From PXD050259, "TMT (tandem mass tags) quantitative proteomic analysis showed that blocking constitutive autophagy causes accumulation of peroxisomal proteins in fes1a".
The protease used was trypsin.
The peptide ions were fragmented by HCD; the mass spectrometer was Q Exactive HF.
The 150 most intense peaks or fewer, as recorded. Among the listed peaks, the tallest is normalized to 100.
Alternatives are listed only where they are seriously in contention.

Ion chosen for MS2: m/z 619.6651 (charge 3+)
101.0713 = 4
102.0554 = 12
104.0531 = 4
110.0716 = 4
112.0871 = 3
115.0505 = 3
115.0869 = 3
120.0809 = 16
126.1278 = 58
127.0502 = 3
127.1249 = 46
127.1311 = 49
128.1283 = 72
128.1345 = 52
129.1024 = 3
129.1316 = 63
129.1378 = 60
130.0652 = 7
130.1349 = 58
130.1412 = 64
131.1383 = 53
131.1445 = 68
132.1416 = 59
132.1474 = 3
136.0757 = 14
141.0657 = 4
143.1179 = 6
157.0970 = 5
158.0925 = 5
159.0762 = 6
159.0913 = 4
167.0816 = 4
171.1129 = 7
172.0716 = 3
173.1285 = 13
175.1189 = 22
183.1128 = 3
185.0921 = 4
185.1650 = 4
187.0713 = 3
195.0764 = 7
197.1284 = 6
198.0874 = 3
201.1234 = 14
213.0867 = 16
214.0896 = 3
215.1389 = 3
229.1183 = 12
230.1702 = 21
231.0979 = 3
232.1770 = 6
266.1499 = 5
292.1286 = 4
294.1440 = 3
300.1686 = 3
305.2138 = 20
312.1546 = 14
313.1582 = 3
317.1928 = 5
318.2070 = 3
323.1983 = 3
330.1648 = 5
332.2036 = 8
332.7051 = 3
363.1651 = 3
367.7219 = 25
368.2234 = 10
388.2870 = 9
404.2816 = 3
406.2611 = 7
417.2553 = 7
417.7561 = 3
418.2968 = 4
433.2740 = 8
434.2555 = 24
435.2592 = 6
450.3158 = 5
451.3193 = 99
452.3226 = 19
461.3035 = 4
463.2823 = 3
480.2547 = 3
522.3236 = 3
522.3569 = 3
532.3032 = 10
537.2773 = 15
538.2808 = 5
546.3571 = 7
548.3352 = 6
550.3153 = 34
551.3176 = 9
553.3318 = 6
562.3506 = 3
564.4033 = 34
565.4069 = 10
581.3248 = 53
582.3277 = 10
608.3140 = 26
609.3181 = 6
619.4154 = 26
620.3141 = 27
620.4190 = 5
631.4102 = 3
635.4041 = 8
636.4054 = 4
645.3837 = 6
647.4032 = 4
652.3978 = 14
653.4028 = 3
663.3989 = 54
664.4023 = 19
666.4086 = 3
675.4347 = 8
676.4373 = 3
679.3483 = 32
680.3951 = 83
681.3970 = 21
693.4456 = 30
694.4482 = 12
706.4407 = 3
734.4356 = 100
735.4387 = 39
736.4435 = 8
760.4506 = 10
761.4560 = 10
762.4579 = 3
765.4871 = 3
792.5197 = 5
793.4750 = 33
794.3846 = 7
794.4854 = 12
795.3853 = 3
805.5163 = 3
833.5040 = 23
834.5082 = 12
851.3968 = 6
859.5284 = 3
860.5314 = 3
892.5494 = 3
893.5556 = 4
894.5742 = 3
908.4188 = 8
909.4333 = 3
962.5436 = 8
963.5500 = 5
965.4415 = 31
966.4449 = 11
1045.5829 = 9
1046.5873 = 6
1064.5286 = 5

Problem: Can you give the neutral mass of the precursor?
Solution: 1855.973 Da, found by subtracting 1.00728 from the m/z and multiplying the difference by 3.

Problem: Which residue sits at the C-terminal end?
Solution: R, that is, arginine.

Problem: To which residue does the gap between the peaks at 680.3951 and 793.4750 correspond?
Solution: Delta = 113.0799; match: leucine or isoleucine (L/I) (residue mass 113.0841).

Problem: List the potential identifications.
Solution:
1. [+304.2071]-EFVIVGGGN[+0.9840]AAGYAAR [very strong]

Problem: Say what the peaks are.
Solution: b3+ = 680.3951, reporter ion = 128.1283, reporter ion = 131.1445, reporter ion = 130.1412, reporter ion = 129.1316, reporter ion = 129.1378, reporter ion = 132.1416, reporter ion = 130.1349, reporter ion = 126.1278, reporter ion = 131.1383, b2+ = 581.3248, reporter ion = 128.1345, reporter ion = 127.1311, reporter ion = 127.1249, b4+ = 793.4750, y7+ = 679.3483, y11+ = 965.4415, y6+ = 608.3140, b1+ = 434.2555, y1+ = 175.1189, b3+ isotope = 681.3970, tag ion = 305.2138, Imm-F = 120.0809, y5+ = 537.2773, a3+ = 652.3978, Imm-Y = 136.0757, b4+ isotope = 794.4854, Imm-E = 102.0554, y11+ isotope = 966.4449, b2+ isotope = 582.3277, y10+ = 908.4188, a1+ = 406.2611, y8+ = 794.3846, b1+ isotope = 435.2592, y9+ = 851.3968, y6+ isotope = 609.3181, a2+ = 553.3318, y1-NH3+ = 158.0925, y5+ isotope = 538.2808, y3+ = 317.1928, internal AGY = 292.1286, b5+ = 892.5494, y3-NH3+ = 300.1686, internal AAGY = 363.1651, Imm-R-NH3 = 112.0871, a3+ isotope = 653.4028, a4+ = 765.4871, y4+ = 480.2547, reporter ion = 132.1474, internal GGG = 172.0716, y8+ isotope = 795.3853

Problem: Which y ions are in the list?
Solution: y1, y3, y4, y5, y6, y7, y8, y9, y10 and y11.

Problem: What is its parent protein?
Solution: Monodehydroascorbate reductase, chloroplastic/mitochondrial (MDAR5, P92947), residues 62 to 77 (shared; other genes: 3).

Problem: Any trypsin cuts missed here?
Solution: Missed sites: 0.

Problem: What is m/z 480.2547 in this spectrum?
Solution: Ion: y4+. m/z: 480.2547. Corresponds to the last 4 residues (YAAR), charge 1+.